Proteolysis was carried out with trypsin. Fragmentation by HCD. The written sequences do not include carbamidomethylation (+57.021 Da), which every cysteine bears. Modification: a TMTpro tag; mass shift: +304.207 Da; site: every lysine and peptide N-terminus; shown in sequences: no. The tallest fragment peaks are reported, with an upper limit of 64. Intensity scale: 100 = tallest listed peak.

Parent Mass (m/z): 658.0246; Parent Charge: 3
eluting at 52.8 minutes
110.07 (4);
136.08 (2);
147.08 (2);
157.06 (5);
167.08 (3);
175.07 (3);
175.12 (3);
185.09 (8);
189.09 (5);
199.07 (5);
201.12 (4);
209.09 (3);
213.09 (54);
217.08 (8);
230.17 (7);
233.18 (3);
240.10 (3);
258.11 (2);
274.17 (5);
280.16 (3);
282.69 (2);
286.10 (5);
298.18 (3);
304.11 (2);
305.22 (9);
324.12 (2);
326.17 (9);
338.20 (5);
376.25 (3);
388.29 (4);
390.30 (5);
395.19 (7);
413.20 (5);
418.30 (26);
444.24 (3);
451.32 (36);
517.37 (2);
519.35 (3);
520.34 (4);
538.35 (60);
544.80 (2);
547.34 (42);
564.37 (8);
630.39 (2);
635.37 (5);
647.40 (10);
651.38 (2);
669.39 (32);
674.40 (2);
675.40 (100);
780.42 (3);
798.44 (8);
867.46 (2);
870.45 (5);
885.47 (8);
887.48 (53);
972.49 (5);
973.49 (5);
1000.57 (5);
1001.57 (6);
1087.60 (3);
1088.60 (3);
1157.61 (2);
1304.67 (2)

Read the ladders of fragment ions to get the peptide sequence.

Converting the precursor at m/z 658.0246 (3+) to neutral mass gives 1971.052 Da.

The y-ion series, read from the C-terminus, with a start of 19.018 (water plus a proton):
y1 451.32: +432.30 = K(+304.21)
y2 538.35: +87.03 = S
y3 669.39: +131.04 = M
y4 798.44: +129.05 = E
y5 885.47: +87.03 = S
y6 972.49: +87.02 = S
Remaining mass between the last y ion and MH+: 999.57 = an open gap

The b ladder begins at 1.007 (a proton) and is read from the N-terminus:
b1 418.30: +417.29 = L/I with the terminal +304.21
b2 547.34: +129.04 = E
b3 675.40: +128.06 = Q
b5 887.48: +212.08 = possibly D + P (order not shown)
b6 1000.57: +113.09 = L/I
b7 1087.60: +87.03 = S

These steps get as far as LEQ[212.08]LSSEMSK, leaving the gaps open. Mass does not tell L from I, so L stands for either.

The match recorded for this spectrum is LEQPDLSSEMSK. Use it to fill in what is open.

212.08 Da is PD, whose residues add up to 212.080.
Calculated mass 1971.048 Da; observed 1971.052 Da.

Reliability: 99%
Peak annotations:
451.32	y1 +K
538.35	y2 +S
669.39	y3 +M
798.44	y4 +E
885.47	y5 +S
972.49	y6 +S
418.30	b1 +L
547.34	b2 +E
675.40	b3 +Q
887.48	b5 +PD
1000.57	b6 +L
1087.60	b7 +S
520.34	y2-H2O
651.38	y3-H2O
780.42	y4-H2O
867.46	y5-H2O
870.45	b5-NH3
390.30	a1
519.35	a2
647.40	a3
147.08	int. SS-CO
157.06	int. SS-H2O
175.07	int. SS
185.09	int. PD-CO
189.09	int. SE-CO
199.07	int. SE-H2O
201.12	int. LS
213.09	int. PD
217.08	int. SE
240.10	int. EQ-H2O
258.11	int. EQ
286.10	int. SSE-H2O
304.11	int. SSE
326.17	int. PDL
413.20	int. PDLS
305.22	tag ion
973.49	y6 isotope
1001.57	b6 isotope
1088.60	b7 isotope